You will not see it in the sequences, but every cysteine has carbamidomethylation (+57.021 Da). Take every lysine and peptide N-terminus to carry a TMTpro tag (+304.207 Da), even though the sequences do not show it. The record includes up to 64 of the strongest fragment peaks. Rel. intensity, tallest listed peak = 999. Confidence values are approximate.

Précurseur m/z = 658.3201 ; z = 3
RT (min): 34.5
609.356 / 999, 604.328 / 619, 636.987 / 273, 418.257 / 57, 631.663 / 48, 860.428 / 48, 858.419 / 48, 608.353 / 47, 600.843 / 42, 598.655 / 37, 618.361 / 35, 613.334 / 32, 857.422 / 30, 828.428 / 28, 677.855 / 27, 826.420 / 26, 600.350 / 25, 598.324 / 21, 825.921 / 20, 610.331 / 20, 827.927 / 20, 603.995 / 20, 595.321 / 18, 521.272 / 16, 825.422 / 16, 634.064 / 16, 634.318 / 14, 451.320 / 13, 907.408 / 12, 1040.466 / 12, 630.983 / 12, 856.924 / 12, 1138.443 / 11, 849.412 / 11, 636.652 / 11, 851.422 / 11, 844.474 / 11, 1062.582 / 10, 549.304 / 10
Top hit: M(ox)S(ph)EQFDRNNK (99%)
PTMs: oxidation on M1 and phosphorylation on S2
Calculated mass: 1971.9371 Da
Error: +0.7 ppm
Bonds covered: 5 of 9
Measured neutral mass: 1971.938 Da
Stretches of unproven order: M1-S2, F5-D6, R7-N9
Fragment assignments:
609.356 / 999 (unassigned), 604.328 / 619 (y7-18^2), 636.987 / 273 (prec-64^3), 418.257 / 57 (y4^2), 631.663 / 48 (unassigned), 860.428 / 48 (unassigned), 858.419 / 48 (unassigned), 608.353 / 47 (unassigned), 600.843 / 42 (unassigned), 598.655 / 37 (unassigned), 618.361 / 35 (unassigned), 613.334 / 32 (y7^2), 857.422 / 30 (unassigned), 828.428 / 28 (unassigned), 677.855 / 27 (y8^2), 826.420 / 26 (unassigned), 600.350 / 25 (unassigned), 598.324 / 21 (unassigned), 825.921 / 20 (unassigned), 610.331 / 20 (unassigned), 827.927 / 20 (unassigned), 603.995 / 20 (unassigned), 595.321 / 18 (unassigned), 521.272 / 16 (b2-98), 825.422 / 16 (unassigned), 634.064 / 16 (unassigned), 634.318 / 14 (unassigned), 451.320 / 13 (y1), 907.408 / 12 (unassigned), 1040.466 / 12 (b6-98), 630.983 / 12 (unassigned), 856.924 / 12 (unassigned), 1138.443 / 11 (b6), 849.412 / 11 (unassigned), 636.652 / 11 (unassigned), 851.422 / 11 (unassigned), 844.474 / 11 (unassigned), 1062.582 / 10 (unassigned), 549.304 / 10 (y6^2)

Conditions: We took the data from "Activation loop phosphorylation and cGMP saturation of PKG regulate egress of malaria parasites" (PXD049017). Sample source (organism): Plasmodium falciparum 3D7. Experimental condition: strain: 3D7; material: schizonts; treatment: compound 2 for 2 h then washout for 15 min; extract: phosphopeptides (SMOAC TiO2 and Fe-NTA), high pH reversed-phase fraction; tmt mix: PKG-GFP control, pkg T695A and pkg T695E lines (rapamycin treated), 3 biological x 2 technical replicates; fraction: 4. Protease for the digest: trypsin. For these measurements the instrument was Orbitrap Eclipse and fragmentation was done by CID.